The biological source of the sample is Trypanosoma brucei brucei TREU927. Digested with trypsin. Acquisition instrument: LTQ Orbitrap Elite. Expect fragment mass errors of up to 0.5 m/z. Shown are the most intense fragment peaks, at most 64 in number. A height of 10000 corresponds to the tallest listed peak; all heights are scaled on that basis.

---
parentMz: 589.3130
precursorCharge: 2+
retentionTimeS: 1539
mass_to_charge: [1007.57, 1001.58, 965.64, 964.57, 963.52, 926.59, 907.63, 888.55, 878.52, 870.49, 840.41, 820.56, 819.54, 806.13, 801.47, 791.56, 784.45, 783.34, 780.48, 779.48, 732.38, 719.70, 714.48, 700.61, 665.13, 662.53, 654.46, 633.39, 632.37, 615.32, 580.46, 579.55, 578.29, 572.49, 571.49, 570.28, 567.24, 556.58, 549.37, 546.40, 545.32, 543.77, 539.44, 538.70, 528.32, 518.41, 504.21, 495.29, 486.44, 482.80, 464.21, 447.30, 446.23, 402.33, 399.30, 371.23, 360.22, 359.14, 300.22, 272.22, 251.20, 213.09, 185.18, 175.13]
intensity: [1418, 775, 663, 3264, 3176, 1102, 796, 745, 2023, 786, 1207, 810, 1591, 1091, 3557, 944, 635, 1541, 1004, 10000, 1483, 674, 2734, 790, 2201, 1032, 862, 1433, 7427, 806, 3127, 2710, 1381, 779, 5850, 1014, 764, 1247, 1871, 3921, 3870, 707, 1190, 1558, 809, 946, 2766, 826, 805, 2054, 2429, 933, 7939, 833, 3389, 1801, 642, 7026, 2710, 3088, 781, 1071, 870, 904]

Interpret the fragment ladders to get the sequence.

In neutral form, the 2+ precursor at m/z 589.3130 has a mass of 1176.611 Da.

Reading from the C-terminal end, the y series starts at water plus a proton (19.018):
y1 175.13: +156.11 = R
y3 359.14: +184.01 = possibly A + L/I, or P + S
y4 446.23: +87.09 = S
y5 545.32: +99.09 = V
y6 632.37: +87.05 = S
y7 779.48: +147.11 = F
y8 878.52: +99.04 = V
y9 1007.57: +129.05 = E
From the last y ion to the whole peptide (MH+): 170.05 = possibly A + V, or G + L/I

b ions: N-terminus first, starting mass one proton (1.007):
b ion 300.22: +299.21 = possibly L/I + W
b ion 399.30: +99.08 = V
b ion 546.40: +147.10 = F
b ion 732.38: +185.98 = possibly W, or A + D, or E + G, or S + V
b ion 819.54: +87.16 = S
The last b ion falls 340.07 short of MH+ minus water, which corresponds to a gap of unknown composition

Putting the steps together: [170.05 Da]EVFSVS[184.01 Da]R. This is not a full sequence.

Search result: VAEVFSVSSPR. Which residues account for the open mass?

170.05 = VA (calculated 170.106)
184.01 = SP (calculated 184.085)
The peptide's calculated mass is 1176.614 Da.

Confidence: 99%
Assigned peaks: 175.13: y1; 359.14: y3; 446.23: y4; 545.32: y5; 632.37: y6; 779.48: y7; 878.52: y8; 1007.57: y9; 300.22: b3; 399.30: b4; 546.40: b5; 732.38: b7; 819.54: b8; 714.48: b7-H2O; 801.47: b8-H2O; 888.55: b9-H2O; 371.23: a4; 272.22: y2 or a3; 528.32: b5-H2O or y5-NH3; 615.32: b6-H2O or y6-NH3; 580.46: precursor-H2O^2; 360.22: y3 iso1; 447.30: y4 iso1; 780.48: y7 iso1; 820.56: b8 iso1